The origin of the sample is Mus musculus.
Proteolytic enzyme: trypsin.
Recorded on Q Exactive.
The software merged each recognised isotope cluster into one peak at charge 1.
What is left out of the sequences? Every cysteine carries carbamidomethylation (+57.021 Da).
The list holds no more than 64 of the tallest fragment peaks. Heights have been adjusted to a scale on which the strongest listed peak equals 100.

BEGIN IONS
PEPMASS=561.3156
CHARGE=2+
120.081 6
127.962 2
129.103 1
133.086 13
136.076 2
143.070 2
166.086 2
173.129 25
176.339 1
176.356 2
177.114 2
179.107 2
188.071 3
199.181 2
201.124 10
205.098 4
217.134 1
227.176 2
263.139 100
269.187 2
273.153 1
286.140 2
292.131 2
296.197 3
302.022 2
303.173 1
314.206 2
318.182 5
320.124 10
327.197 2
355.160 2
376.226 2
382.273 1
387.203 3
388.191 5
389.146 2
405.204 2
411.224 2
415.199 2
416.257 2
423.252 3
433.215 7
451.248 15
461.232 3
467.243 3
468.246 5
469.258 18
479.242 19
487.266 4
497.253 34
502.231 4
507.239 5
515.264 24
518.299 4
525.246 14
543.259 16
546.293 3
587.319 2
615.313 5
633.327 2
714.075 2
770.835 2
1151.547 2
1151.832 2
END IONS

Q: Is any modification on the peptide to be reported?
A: Modifications to report: none.

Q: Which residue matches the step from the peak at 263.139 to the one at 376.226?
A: Delta = 113.087; match: leucine or isoleucine (L/I) (residue mass 113.084).

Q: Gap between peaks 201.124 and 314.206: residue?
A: The gap amounts to 113.082; the matching residue is leucine or isoleucine (L/I) at residue mass 113.084.

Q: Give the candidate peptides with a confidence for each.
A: SLLDGFLLPF (prob. 99%)

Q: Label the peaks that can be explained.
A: 166.09 y(1); 263.14 y(2); 376.23 y(3); 201.12 b(2); 314.21 b(3); 633.33 b(6); 296.20 b(3)-H2O; 411.22 b(4)-H2O; 468.25 b(5)-H2O; 615.31 b(6)-H2O; 173.13 a(2); 286.14 internal-LDG; 318.18 internal-GFL; 320.12 internal-DGF; 120.08 Imm-F

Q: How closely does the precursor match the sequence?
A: The calculated value is m/z 561.3157, and the resulting error is -0.2 ppm.

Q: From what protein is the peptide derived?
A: Glycerol-3-phosphate acyltransferase 2, mitochondrial (Gpat2, Q14DK4), residues 207 to 216.

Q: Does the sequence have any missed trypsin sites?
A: None.

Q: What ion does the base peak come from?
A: The peak at m/z 263.139 is assigned to y(2), which represents the last 2 residues (PF), charge 1+.